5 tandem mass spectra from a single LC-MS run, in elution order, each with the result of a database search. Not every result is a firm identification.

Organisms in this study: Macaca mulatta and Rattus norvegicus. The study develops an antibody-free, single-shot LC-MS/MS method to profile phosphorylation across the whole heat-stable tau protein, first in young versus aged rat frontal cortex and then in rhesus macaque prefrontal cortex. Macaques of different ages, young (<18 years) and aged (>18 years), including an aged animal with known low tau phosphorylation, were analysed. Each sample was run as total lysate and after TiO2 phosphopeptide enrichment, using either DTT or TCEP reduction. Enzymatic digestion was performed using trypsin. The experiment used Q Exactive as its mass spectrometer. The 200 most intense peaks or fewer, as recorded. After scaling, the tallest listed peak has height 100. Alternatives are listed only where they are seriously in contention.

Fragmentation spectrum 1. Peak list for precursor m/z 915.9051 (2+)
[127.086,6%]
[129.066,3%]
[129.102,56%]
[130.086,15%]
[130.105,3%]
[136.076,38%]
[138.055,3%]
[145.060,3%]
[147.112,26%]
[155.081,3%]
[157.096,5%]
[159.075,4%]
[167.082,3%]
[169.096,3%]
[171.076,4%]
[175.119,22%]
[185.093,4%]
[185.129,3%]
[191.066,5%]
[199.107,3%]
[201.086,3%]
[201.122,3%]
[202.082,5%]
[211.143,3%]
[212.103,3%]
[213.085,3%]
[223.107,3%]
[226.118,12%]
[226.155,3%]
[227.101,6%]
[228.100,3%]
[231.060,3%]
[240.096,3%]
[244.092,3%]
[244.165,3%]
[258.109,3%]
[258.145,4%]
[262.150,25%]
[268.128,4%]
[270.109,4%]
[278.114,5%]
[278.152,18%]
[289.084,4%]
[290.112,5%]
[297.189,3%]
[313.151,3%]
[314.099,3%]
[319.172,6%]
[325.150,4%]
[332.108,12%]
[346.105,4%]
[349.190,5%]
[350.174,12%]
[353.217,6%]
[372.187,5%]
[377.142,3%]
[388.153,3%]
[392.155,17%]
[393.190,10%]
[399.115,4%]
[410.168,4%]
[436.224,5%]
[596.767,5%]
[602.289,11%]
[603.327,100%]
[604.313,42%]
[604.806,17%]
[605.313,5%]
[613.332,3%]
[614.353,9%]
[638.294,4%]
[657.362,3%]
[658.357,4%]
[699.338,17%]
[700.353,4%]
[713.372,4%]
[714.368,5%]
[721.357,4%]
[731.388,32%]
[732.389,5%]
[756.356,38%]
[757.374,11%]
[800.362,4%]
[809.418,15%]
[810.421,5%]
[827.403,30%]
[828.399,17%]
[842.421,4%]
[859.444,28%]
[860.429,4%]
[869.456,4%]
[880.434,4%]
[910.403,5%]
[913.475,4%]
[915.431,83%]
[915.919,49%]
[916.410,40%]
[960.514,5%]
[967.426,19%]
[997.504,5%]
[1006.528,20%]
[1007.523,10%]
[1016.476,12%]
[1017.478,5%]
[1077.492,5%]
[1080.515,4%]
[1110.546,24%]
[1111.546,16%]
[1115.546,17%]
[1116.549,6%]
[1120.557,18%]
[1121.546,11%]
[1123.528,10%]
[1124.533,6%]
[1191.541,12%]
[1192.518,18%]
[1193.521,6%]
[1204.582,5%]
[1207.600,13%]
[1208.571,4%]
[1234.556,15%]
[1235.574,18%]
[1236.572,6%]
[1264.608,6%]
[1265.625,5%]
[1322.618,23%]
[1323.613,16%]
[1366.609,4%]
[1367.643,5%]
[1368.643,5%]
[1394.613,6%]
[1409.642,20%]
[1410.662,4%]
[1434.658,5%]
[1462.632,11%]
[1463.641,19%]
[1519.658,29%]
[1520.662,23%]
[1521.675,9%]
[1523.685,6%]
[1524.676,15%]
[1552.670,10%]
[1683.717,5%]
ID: GSYNSSN[Deamidated]NFQQPLMSR - high, 85%; else GSYNSSNN[Deamidated]FQQPLMSR - very low, 15%
Cleavages seen: 12 of 15
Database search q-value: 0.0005
Observed mass: 1829.796 Da
Order taken from the database: G1-S2, N8-F9, P12-L13
Peak labels under the best match: 603.327 y5 | 136.076 imm Y | 731.388 y6 | 859.444 y7 | 262.150 y2 | 1322.618 y11 | 175.119 y1 | 1409.642 y12 | 1235.574 y10 | 1120.557 y9 | 1323.613 y11 M+1 | 393.190 y3 | 1236.572 y10 M+1 | 1523.685 y13 | 290.112 b3-H2O | 732.389 y6 M+1 | 842.421 y7-NH3 | 713.372 y6-H2O | 145.060 b2 | 377.142 int(N[Deamidated]NF)

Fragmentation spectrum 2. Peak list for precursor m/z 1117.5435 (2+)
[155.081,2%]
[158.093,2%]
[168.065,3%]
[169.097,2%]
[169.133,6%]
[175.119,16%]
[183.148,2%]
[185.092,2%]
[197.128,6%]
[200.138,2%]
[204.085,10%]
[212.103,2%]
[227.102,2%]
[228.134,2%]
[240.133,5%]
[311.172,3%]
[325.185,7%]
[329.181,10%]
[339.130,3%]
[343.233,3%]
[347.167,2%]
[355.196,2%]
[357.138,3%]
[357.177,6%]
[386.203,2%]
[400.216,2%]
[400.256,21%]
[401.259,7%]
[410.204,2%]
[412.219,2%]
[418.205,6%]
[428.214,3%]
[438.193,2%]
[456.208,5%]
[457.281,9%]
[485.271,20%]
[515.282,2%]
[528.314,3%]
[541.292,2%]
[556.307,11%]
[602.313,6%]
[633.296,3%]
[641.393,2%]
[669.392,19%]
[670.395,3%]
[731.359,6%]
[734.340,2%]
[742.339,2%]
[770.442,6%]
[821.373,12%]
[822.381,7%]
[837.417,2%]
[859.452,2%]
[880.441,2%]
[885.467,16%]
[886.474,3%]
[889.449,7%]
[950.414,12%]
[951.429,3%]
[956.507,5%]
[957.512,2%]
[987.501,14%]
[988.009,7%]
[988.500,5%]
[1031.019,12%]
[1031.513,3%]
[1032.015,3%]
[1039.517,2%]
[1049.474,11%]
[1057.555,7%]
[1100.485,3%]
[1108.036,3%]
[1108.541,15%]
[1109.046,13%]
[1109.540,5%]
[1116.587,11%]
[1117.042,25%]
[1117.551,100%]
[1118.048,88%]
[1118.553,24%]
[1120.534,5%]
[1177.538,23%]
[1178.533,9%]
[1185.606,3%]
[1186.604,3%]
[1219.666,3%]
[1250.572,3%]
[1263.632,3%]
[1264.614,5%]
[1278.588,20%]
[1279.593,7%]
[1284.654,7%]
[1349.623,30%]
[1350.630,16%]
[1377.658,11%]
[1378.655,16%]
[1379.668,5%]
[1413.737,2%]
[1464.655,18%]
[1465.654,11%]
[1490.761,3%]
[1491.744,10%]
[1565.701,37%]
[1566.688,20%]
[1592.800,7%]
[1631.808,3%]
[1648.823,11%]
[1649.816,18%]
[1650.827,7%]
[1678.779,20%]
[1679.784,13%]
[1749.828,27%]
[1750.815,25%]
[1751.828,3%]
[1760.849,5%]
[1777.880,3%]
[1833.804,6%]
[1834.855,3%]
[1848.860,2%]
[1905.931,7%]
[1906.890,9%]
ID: KAEGVALTN[Deamidated]ATGAVESTSQAGDR - very high, 99%
Cleavages seen: 19 of 22
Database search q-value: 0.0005
Taxon: Macaca mulatta
Observed mass: 2233.072 Da
Order taken from the database: K1-A2, S18-Q19, G21-D22
Peak labels: 1117.551 parent++ | 1118.048 parent++ M+1 | 1565.701 y16 | 1349.623 y14 | 1749.828 y18 | 1118.553 parent++ M+2 | 1177.538 y12 | 1678.779 y17 | 485.271 b5 | 1278.588 y13 | 669.392 b7 | 1464.655 y15 | 885.467 b9 | 1350.630 y14 M+1 | 175.119 y1 | 1108.541 parent-H2O++ | 1679.784 y17 M+1 | 1109.046 parent-H2O++ M+1 | 950.414 y9 | 821.373 y8 | 1049.474 y10 | 556.307 b6 | 1465.654 y15 M+1 | 329.181 b3 | 1178.533 y12 M+1 | 1905.931 y20 | 822.381 y8 M+1 | 1057.555 b11 | 1279.593 y13 M+1 | 418.205 y4 | 357.177 int(AEGV) | 770.442 b8 | 1120.534 y11 | 1109.540 parent-H2O++ M+2 | 956.507 b10 | 670.395 b7 M+1 | 1185.606 b13 | 886.474 b9 M+1 | 633.296 y6 | 528.314 a6 | 311.172 b3-H2O | 1186.604 b13 M+1 | 1413.737 b15 | 957.512 b10 M+1 | 641.393 a7 | 200.138 b2 | 158.093 y1-NH3 | 347.167 y3 | 386.203 b4 | 734.340 y7 | 228.134 int(GVA)

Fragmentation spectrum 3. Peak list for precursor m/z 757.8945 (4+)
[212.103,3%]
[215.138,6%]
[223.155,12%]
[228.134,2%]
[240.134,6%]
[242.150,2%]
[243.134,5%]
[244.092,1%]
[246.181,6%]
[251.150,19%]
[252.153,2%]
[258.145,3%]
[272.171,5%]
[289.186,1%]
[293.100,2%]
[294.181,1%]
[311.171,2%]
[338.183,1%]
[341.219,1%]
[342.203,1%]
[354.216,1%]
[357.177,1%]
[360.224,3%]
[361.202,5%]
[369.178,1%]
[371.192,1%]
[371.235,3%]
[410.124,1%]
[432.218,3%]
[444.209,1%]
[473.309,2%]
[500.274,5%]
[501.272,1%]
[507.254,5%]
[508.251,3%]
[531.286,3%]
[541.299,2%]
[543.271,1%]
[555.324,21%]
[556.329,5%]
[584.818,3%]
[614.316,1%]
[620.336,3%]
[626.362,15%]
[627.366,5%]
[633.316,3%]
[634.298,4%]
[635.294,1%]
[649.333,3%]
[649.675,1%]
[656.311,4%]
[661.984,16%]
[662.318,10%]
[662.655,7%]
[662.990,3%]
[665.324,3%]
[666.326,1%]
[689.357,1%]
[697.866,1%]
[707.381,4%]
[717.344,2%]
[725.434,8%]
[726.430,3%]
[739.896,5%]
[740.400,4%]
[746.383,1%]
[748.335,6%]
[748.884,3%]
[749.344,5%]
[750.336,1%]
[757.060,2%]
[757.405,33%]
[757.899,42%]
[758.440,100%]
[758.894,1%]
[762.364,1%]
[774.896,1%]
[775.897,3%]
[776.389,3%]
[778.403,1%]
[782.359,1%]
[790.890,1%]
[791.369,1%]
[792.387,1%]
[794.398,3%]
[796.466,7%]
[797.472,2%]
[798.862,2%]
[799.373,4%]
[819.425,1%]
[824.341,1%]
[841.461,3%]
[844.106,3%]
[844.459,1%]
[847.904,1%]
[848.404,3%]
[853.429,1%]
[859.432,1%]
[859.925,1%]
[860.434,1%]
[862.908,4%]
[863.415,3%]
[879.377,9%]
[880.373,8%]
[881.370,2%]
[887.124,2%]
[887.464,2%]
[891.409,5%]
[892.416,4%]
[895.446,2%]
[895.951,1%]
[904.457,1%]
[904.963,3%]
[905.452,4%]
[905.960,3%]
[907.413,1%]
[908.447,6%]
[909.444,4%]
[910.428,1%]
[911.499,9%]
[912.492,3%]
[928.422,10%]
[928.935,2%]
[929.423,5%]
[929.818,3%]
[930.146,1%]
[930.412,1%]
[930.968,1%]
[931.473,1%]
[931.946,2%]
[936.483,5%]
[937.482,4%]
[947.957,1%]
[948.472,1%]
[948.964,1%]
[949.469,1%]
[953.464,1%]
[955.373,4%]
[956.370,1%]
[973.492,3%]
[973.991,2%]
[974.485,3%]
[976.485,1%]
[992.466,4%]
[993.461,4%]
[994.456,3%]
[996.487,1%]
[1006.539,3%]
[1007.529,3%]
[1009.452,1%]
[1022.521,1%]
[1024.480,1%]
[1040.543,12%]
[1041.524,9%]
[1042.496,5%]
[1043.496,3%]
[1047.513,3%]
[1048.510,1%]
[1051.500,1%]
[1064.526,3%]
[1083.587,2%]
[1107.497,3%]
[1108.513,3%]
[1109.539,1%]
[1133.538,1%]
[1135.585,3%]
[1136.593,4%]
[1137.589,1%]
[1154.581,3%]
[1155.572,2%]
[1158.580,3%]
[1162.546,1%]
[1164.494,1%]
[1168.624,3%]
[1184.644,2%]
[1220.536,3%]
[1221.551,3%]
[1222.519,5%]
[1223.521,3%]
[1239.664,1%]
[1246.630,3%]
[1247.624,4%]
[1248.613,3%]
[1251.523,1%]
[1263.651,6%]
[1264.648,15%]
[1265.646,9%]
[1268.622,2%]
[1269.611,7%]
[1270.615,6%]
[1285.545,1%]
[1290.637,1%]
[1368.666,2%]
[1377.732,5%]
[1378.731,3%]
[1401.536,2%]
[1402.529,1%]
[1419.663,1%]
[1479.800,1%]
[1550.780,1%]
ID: LEKEIEVLEHGDSAPAAAKEN[Deamidated]AVAPSPVR - very high, 99%
Cleavages seen: 16 of 28
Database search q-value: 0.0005
Taxon: Macaca mulatta
Observed mass: 3027.549 Da
Order taken from the database: L1-E2, I5-V7, L8-E9, G11-A14, P15-A16, P25-R29
Peak labels: 757.899 parent++++ | 555.324 y5 | 626.362 y6 | 1040.543 y10 | 911.499 y9 | 725.434 y7 | 796.466 y8 | 215.138 a2 | 240.134 int(APA) | 556.329 y5 M+1 | 500.274 b4 | 627.366 y6 M+1 | 243.134 b2 | 739.896 y15++ | 740.400 y15++ M+1 | 973.492 y20++ | 649.333 y20+++ | 584.818 y11++ | 620.336 y12++ | 1135.585 y23-NH3++ | 371.235 b3 | 974.485 y20++ M+2 | 1168.624 y11 | 775.897 b14++ | 841.461 b7 | 904.963 y19++ | 242.150 int(AVA) | 973.991 y20++ M+1 | 1083.587 b9 | 895.446 b17++ | 797.472 y8 M+1 | 311.171 int(APAA) | 1550.780 b14 | 860.434 b16++ M+1 | 859.925 b16++ | 357.177 int(N[Deamidated]AVA) | 444.209 int(AKEN[Deamidated]) | 1022.521 y10-H2O | 931.473 b18++ M+1 | 1239.664 y12 | 354.216 y3-NH3 | 342.203 int(IEV) | 895.951 b17++ M+1 | 930.968 b18++

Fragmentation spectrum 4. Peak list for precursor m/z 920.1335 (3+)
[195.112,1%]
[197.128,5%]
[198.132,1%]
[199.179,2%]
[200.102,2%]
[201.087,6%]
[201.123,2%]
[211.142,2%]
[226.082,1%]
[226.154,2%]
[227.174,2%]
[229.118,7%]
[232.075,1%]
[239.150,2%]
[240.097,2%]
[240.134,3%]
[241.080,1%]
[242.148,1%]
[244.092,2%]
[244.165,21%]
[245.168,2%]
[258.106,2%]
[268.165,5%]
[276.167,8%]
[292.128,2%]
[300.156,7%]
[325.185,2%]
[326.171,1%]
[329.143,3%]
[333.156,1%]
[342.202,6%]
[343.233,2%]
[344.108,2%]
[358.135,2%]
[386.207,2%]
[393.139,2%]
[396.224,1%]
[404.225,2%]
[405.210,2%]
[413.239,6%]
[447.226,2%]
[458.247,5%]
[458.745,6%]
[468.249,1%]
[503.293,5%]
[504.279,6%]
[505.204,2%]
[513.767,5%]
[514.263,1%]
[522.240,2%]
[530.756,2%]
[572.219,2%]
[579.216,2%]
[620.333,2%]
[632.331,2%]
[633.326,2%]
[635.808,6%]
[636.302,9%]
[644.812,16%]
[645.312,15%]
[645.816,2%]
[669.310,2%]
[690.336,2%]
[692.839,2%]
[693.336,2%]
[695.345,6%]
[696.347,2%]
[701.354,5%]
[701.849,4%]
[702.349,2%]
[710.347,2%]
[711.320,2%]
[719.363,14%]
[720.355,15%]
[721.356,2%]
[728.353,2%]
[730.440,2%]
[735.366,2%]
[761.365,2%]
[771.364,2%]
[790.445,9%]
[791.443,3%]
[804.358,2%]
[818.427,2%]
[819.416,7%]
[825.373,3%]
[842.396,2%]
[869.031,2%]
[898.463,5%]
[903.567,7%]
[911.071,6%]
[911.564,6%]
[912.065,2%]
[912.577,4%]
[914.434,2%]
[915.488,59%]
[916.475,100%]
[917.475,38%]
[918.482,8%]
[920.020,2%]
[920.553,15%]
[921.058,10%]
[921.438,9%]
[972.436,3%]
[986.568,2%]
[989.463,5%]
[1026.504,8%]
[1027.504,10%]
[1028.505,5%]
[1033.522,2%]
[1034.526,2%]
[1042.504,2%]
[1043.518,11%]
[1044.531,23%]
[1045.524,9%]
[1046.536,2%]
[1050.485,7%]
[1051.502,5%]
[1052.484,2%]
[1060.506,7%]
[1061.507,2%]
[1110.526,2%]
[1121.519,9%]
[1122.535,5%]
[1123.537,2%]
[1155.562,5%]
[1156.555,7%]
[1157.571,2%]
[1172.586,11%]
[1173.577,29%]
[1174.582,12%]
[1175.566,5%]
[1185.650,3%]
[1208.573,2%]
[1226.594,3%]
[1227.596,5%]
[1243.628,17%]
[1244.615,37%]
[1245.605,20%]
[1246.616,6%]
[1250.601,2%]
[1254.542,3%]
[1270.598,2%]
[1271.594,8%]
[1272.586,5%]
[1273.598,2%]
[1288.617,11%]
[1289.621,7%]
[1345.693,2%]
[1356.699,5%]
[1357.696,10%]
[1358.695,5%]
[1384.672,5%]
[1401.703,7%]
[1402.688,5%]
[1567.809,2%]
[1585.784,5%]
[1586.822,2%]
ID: QKEVNENFAIDLIAEQPVSEVQ[Deamidated]TR - moderate, 70%; else QKEVNENFAIDLIAEQ[Deamidated]PVSEVQTR - very low, 20%
Observed mass: 2757.379 Da
Peak labels under the best match: 916.475 y8 | 917.475 y8 M+1 | 1244.615 y11 | 1173.577 b10 | 1044.531 y9 | 644.812 b11++ | 645.312 b11++ M+1 | 720.355 y6 | 1174.582 b10 M+1 | 1288.617 b11 | 1357.696 y12 | 1027.504 y9-NH3 | 636.302 b11-NH3++ | 276.167 y2 | 1271.594 b11-NH3 | 918.482 y8 M+2 | 1156.555 b10-NH3 | 1060.506 b9 | 300.156 b5++ | 1401.703 b12 | 819.416 y7 | 229.118 int(EV) | 1289.621 b11 M+1 | 201.087 int(AE) | 413.239 int(AIDL) | 635.808 b11-H2O++ | 458.745 y8++ | 504.279 y4 | 342.202 int(IDL) | 1227.596 y11-NH3 | 1155.562 b10-H2O | 898.463 y8-H2O | 1384.672 b12-NH3 | 197.128 int(PV) | 701.354 b12++ | 989.463 b8 | 513.767 y9-H2O++ | 1028.505 y9-NH3 M+1 | 1585.784 y14 | 1358.695 y12 M+1 | 972.436 b8-NH3 | 1226.594 y11-H2O | 825.373 b7-NH3 | 240.134 b2-NH3 | 329.143 int(AEQ) | 447.226 int(FAID) | 1061.507 b9 M+1 | 530.756 b9++ | 244.092 int(NE) | 633.326 y5 | 405.210 y3 | 201.123 int(EV-CO) | 386.207 b3 | 1270.598 b11-H2O | 227.174 int(LI) | 1567.809 b14-H2O | 240.097 int(EQ-H2O) | 842.396 b7 | 1042.504 b9-H2O | 721.356 y6 M+1 | 325.185 int(QPV) | 258.106 int(EQ) | 728.353 b6 | 239.150 b2-H2O | 358.135 int(NEN) | 710.347 b6-H2O | 199.179 int(LI-CO) | 645.816 b11++ M+2 | 692.839 b12-NH3++ | 693.336 b12-NH3++ M+1 | 522.240 b9-NH3++ | 505.204 int(NENF) | 711.320 b6-NH3 | 226.082 int(NE-H2O) | 468.249 b4-NH3 | 198.132 int(PV) M+1 | 333.156 int(NFA)

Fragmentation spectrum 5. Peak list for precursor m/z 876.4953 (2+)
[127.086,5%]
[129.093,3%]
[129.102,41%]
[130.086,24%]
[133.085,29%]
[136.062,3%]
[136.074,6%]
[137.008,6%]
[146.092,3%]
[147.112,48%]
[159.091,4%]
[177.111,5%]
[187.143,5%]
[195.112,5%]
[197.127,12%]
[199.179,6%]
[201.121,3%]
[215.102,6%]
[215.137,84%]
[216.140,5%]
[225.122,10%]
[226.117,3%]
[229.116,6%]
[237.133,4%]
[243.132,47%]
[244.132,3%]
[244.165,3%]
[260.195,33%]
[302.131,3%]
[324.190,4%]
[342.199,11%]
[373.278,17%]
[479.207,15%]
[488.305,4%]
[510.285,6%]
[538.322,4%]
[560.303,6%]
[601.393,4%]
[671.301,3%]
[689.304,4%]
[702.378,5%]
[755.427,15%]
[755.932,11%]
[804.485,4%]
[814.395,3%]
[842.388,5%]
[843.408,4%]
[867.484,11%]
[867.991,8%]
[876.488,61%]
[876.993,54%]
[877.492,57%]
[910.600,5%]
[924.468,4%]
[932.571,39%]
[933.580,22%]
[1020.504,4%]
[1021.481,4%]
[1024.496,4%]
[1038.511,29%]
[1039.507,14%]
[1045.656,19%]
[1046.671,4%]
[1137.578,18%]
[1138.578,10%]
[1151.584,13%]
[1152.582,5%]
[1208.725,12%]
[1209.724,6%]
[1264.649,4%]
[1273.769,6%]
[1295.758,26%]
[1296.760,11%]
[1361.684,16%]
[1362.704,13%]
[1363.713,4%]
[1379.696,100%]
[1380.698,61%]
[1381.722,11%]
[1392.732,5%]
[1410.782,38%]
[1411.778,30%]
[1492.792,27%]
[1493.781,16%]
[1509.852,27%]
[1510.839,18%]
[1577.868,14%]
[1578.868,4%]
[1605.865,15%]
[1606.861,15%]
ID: EIVDSYLPVILDIIK + a sodium ion in place of a proton (+21.982 Da) (site open) - high, 90%
Observed mass: 1750.976 Da
Peak labels: 1379.696 b12 | 215.137 a2 | 876.488 parent++ | 1380.698 b12 M+1 | 877.492 parent++ M+2 | 876.993 parent++ M+1 | 147.112 y1 | 243.132 b2 | 129.102 y1-H2O | 1410.782 y12 | 260.195 y2 | 1411.778 y12 M+1 | 1038.511 b9 | 1492.792 b13 | 1509.852 y13 | 130.086 y1-NH3 | 373.278 y3 | 1361.684 b12-H2O | 1606.861 b14 M+1 | 1605.865 b14 | 755.427 y13++ | 479.207 b4 | 1577.868 a14 | 1039.507 b9 M+1 | 1151.584 b10 | 197.127 int(PV) | 342.199 b3 | 867.484 parent-H2O++ | 755.932 y13++ M+1 | 225.122 b2-H2O | 867.991 parent-H2O++ M+1 | 136.074 imm Y | 229.116 int(LD) | 1273.769 y11 | 1152.582 b10 M+1 | 216.140 a2 M+1 | 842.388 b7 | 910.600 y8 | 1578.868 a14 M+1 | 488.305 y4 | 324.190 b3-H2O | 1020.504 b9-H2O | 601.393 y5 | 538.322 int(PVILD) | 814.395 a7 | 201.121 int(LD-CO)